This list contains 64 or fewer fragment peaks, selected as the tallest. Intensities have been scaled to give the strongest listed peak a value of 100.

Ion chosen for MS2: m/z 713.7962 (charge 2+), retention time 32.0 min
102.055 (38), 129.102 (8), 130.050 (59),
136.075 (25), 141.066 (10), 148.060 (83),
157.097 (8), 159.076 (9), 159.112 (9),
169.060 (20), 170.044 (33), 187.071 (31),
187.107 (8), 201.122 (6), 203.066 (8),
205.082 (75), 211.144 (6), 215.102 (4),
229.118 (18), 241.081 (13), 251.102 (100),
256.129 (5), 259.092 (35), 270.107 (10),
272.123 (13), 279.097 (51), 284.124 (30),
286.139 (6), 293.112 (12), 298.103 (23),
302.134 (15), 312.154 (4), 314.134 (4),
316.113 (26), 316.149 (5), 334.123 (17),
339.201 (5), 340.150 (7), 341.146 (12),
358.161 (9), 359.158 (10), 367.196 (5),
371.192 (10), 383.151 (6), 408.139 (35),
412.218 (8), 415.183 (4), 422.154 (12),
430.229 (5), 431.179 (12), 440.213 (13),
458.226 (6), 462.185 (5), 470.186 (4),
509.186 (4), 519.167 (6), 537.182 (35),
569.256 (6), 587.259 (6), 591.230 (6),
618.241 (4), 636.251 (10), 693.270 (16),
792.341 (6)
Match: DYEEVGVDSVEGE
Confidence in the match: very strong
Elemental formula: C59H87N13O28 | Precursor error: -0.4 ppm | Matched intensity: 81% | Stretches of unproven order: D1-Y2, D8-V10
Matched peaks:
immonium E 102.055
int VG-CO 129.102
y1-H2O 130.050
immonium Y 136.075
y1 148.060
int VG 157.097
int SV-CO 159.112
y2-H2O 187.071
int SV 187.107
int EV-CO 201.122
int DS 203.066
y2 205.082
int VD 215.102
int EV 229.118
int EE-H2O 241.081
a2 251.102
int EE 259.092
int GVD 272.123
b2 279.097
int VDS-H2O 284.124
int EVG 286.139
int YE 293.112
int VDS 302.134
y3-H2O 316.113
int SVE 316.149
y3 334.123
int EEV-H2O 340.150
int EEV 358.161
int GVDS 359.158
int VGVD 371.192
b3 408.139
y4-H2O 415.183
int YEE 422.154
int DSVE 431.179
a4 509.186
b4-H2O 519.167
b4 537.182
b5-H2O 618.241
b5 636.251
b6 693.270
b7 792.341

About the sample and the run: The sample was taken from Homo sapiens. Fragmentation used: HCD.